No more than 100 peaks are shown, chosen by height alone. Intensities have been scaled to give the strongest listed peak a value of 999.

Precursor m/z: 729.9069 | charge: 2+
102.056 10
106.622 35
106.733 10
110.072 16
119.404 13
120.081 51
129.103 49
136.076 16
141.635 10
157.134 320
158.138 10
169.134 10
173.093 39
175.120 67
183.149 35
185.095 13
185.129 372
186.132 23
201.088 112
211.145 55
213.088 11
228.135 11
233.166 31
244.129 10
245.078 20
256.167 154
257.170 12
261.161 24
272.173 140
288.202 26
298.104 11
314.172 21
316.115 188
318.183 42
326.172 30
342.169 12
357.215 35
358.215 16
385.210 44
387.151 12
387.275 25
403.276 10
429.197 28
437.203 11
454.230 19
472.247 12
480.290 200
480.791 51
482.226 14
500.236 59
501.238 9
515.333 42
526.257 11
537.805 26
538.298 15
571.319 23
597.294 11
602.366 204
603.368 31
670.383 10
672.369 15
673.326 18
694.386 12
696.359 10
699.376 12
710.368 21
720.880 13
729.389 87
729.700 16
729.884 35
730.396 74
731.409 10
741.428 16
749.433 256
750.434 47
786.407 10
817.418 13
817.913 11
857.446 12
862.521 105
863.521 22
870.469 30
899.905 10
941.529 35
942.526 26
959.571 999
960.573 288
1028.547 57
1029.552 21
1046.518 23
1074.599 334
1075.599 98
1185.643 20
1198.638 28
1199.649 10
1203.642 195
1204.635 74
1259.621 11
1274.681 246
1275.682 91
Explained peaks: 175.12 y1, 288.20 y2, 387.28 y3, 515.33 y4, 602.37 y5, 749.43 y6, 862.52 y7, 959.57 y8, 480.29 y8++, 1074.60 y9, 537.81 y9++, 1203.64 y10, 1274.68 y11, 694.39 y12++, 185.13 b2, 256.17 b3, 385.21 b4, 500.24 b5, 597.29 b6, 857.45 b8, 1185.64 y10-H2O, 482.23 b5-H2O, 157.13 a2, 357.22 a4, 173.09 int. AE-CO, 183.15 int. PL-CO, 185.10 int. DP-CO, 201.09 int. AE, 211.15 int. PL, 213.09 int. DP, 228.14 int. QV, 233.17 int. LF-CO, 245.08 int. ED, 261.16 int. LF, 298.10 int. AED-H2O, 314.17 int. LAE, 316.12 int. AED, 326.17 int. DPL, 358.22 int. PLF, 429.20 int. LAED, 102.06 imm E, 120.08 imm F, 158.14 a2 isotope, 186.13 b2 isotope, 257.17 b3 isotope, 480.79 y8++ isotope, 501.24 b5 isotope, 603.37 y5 isotope, 750.43 y6 isotope, 863.52 y7 isotope, 960.57 y8 isotope, 1075.60 y9 isotope, 1204.64 y10 isotope, 1275.68 y11 isotope
Likeliest peptide: ALAEDPLFSQVLR
Probability: 0.99
Mods: none
Formula: C66H107N17O20
Precursor mass error: +7.8 ppm
Matched intensity: 83%
Cleavages seen: 12 of 12
Protein: Iron-sulfur cluster-binding protein (DVU_3033, Q726S3)
Neutral mass: 1457.799 Da
Residues the ladder does not order: none

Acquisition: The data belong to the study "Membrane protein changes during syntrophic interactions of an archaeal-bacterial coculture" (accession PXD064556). The study's record names Nitratidesulfovibrio vulgaris str. Hildenborough and Methanococcus maripaludis S2. Conditions of this sample: material: whole cells; medium: CCMA medium, anaerobic, 37 °C; time: stationary phase. Proteins were proteolysed with trypsin. Acquisition: HCD on Orbitrap Exploris 480.